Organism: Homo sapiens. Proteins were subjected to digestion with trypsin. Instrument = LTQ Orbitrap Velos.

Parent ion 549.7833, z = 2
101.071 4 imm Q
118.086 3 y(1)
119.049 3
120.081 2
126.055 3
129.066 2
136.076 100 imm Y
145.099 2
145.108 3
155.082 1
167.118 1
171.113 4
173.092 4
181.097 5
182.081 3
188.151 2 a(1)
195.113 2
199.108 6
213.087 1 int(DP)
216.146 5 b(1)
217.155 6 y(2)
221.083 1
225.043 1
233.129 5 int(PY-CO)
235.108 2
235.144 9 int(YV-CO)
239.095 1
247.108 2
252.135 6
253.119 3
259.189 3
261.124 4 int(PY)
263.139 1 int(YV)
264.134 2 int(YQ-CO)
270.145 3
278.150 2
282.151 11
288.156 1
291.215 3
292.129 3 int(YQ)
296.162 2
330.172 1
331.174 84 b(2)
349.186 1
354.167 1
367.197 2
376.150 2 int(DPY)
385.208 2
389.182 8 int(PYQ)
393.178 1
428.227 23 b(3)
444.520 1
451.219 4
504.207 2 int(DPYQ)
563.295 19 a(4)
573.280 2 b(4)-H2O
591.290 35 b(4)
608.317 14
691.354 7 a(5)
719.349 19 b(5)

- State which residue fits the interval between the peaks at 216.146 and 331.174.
  The residue matching the gap of 115.028 is aspartate (D), residue mass 115.027.

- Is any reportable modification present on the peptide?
  Yes (an iTRAQ 4-plex tag on the N-terminus).

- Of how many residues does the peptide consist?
  8 residues in total.

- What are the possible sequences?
  - [+144.1021]-ADPYQYVV: 0.99

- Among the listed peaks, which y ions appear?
  y1 and y2.